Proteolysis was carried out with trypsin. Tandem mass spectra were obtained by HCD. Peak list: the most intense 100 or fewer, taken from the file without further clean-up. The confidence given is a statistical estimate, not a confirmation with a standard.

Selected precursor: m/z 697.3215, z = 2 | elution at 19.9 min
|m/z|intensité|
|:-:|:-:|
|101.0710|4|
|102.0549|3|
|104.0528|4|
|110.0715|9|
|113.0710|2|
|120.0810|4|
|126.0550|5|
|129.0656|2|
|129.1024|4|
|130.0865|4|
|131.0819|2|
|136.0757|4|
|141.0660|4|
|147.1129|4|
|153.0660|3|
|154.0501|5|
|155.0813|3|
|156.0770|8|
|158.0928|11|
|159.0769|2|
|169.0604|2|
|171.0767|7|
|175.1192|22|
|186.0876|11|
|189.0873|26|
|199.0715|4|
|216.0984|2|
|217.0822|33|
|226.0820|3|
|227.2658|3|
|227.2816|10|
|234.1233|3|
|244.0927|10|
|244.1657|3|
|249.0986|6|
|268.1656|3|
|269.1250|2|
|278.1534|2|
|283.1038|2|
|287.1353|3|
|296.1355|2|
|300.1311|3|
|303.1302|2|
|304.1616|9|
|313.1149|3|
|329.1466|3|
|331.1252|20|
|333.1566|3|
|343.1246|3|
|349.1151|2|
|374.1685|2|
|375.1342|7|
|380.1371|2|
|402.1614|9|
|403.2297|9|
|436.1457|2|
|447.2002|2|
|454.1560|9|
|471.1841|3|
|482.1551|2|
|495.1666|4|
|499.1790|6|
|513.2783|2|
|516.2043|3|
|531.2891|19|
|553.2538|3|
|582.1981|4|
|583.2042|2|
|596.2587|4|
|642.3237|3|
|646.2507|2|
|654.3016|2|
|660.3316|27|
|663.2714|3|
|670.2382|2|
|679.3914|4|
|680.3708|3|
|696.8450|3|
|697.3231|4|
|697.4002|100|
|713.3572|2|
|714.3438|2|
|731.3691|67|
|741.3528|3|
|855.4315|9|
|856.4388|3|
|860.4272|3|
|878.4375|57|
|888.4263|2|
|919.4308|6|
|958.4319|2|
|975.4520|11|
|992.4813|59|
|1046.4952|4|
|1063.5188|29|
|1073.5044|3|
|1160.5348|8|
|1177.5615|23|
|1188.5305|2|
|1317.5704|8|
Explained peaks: y6+ at 731.3691 | y8+ at 992.4813 | y7+ at 878.4375 | b2+ at 217.0822 | y9+ at 1063.5188 | y5+ at 660.3316 | a2+ at 189.0873 | y10+ at 1177.5615 | y1+ at 175.1192 | b3+ at 331.1252 | y4+ at 531.2891 | NA internal at 186.0876 | y1-NH3+ at 158.0928 | y8-NH3+ at 975.4520 | EN internal at 244.0927 | y2+ at 304.1616 | y3+ at 403.2297 | b4+ at 402.1614 | y10-NH3+ at 1160.5348 | b5-NH3+ at 499.1790 | y9-NH3+ at 1046.4952 | Imm-F at 120.0810 | p++ at 697.3231 | Imm-Q at 101.0710 | b2-H2O+ at 199.0715 | b5+ at 516.2043 | b3-H2O+ at 313.1149 | EN-H2O internal at 226.0820 | Imm-E at 102.0549 | ANF internal at 333.1566 | b6+ at 663.2714 | y5-H2O+ at 642.3237 | y2-NH3+ at 287.1353 | AEQ internal at 329.1466 | y7-H2O+ at 860.4272 | NAN internal at 300.1311 | y6-NH3+ at 714.3438 | y4-H2O+ at 513.2783 | NANF internal at 447.2002 | y6-H2O+ at 713.3572 | a3+ at 303.1302 | a4+ at 374.1685 | b6-NH3+ at 646.2507 | EN-CO internal at 216.0984
Best hit: SENANFAEQVER (confidence 0.99)
Mods: none | Elemental formula: C57H88N18O23 | Calculated mass: 1392.6270 Da | Matched intensity: 63% | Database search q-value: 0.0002 | Cleavage: one end was not made by the enzyme | Stretches of unproven order: S1-E2